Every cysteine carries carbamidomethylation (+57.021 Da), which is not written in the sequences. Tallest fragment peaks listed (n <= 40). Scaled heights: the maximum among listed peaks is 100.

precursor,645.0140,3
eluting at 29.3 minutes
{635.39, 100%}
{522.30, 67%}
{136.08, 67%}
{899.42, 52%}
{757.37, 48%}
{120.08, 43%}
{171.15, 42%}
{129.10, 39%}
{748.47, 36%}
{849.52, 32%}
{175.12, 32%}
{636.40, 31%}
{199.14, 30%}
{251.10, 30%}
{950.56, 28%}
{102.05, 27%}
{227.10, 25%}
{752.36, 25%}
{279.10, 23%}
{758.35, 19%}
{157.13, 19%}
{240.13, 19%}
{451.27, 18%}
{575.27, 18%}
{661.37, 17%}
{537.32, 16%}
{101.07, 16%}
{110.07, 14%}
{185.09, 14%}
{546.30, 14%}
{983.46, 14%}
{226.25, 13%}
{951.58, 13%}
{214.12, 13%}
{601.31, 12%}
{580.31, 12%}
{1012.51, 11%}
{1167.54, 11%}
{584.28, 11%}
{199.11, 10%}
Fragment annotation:
m/z 102.05: immonium E
m/z 136.08: immonium Y
m/z 171.15: a(2)
m/z 175.12: y(1)
m/z 199.11: int PE-CO
m/z 199.14: b(2)
m/z 227.10: int PE
m/z 451.27: y(3)
m/z 522.30: y(4)
m/z 580.31: y(10)-NH3++
m/z 584.28: b(11)-H2O++
m/z 635.39: y(5)
m/z 748.47: y(6)
m/z 757.37: b(7)
m/z 849.52: y(7)
m/z 950.56: y(8)
m/z 983.46: b(9)
m/z 1167.54: b(11)-H2O
Best match: VVEKN[Deamidated]ADPETTLLAYLR
Confidence: 0.95
Close rivals: nothing close
Modifications: deamidation on N5
Formula: C86H141N21O29
Monoisotopic mass: 1932.0204 Da
Precursor error: -0.1 ppm
From protein: Xanthine dehydrogenase/oxidase (XDH, P47989)
Location: 15-31
Stretches of unproven order: E3-D7, P8-E9, Y15-L16

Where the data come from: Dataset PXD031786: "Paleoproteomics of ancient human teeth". Sample species: Homo sapiens. Proteins briefly migrated on SDS-PAGE, excised as a single band, cysteines alkylated, trypsin digested; label-free shotgun LC-MS/MS on an Orbitrap Exploris 480. Conditions of this sample: material: ancient tooth. The proteins were cleaved with trypsin. The mass spectrometer used for acquisition was Orbitrap Exploris 480.